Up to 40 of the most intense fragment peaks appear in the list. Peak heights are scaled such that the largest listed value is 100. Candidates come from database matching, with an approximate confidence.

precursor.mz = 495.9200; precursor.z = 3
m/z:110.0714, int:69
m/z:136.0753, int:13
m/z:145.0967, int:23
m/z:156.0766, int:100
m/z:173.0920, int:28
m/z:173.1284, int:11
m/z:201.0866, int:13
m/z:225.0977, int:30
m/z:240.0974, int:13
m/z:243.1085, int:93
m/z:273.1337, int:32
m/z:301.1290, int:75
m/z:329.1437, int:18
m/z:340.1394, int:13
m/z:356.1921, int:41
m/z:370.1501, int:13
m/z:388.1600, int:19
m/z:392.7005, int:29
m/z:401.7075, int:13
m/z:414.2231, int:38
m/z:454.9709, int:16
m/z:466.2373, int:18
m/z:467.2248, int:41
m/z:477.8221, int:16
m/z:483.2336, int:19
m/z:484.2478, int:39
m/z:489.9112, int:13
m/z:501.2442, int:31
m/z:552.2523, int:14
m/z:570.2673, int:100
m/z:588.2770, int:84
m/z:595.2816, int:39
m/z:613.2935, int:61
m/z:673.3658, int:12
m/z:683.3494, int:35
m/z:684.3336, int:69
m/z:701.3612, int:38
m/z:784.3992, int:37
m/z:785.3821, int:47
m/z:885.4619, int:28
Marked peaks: 156.0766 (y1+ +H), 243.1085 (y2+ +S), 356.1921 (y3+ +L), 484.2478 (y4+ +Q), 613.2935 (y5+ +E), 684.3336 (y6+ +A), 785.3821 (y7+ +T), 301.1290 (b2+ +HY), 388.1600 (b3+ +S), 501.2442 (b4+ +L), 588.2770 (b5+ +S), 701.3612 (b6+ +L), 401.7075 (b7++ +T), 225.0977 (y2-H2O+), 466.2373 (y4-H2O+), 467.2248 (y4-NH3+), 595.2816 (y5-H2O+), 370.1501 (b3-H2O+), 483.2336 (b4-H2O+), 570.2673 (b5-H2O+), 683.3494 (b6-H2O+), 784.3992 (b7-H2O+), 392.7005 (b7-H2O++), 273.1337 (a2+), 673.3658 (a6+), 489.9112 (precursor-H2O+++), 145.0967 (internal-TA-CO), 173.0920 (internal-TA), 201.0866 (internal-AE), 329.1437 (internal-AEQ), 110.0714 (imm. H), 136.0753 (imm. Y)
Interpretation: HYSLSLTAEQLSH - 90%
Mods: none | Chemical formula: C65H100N18O22 | Precursor error: +8.2 ppm | Bond coverage: 11 of 12 | From protein: Genetic suppressor element 1 (GSE1, Q14687) | Location: 1158-1170 | Protein's organism: Homo sapiens | Residues the ladder does not order: H1-Y2

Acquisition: The sample analysed here came from Homo sapiens. Precursors were fragmented using HCD.